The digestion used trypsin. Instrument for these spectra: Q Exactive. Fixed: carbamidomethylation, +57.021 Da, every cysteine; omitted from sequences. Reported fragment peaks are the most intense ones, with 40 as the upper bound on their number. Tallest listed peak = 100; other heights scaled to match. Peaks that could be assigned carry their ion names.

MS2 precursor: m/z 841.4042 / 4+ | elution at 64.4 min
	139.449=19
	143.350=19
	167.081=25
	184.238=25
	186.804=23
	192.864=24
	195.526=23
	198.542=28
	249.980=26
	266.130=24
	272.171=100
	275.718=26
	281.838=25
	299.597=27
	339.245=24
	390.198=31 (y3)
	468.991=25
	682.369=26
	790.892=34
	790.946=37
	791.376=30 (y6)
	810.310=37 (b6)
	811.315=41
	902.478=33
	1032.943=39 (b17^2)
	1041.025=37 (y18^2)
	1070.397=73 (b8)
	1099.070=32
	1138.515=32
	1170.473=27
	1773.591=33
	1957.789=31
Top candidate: M[Oxidation]RFEDDMEVLYDGVHPNPLLAIQCINEK, 60%
Precursor neutral mass: 3361.588 Da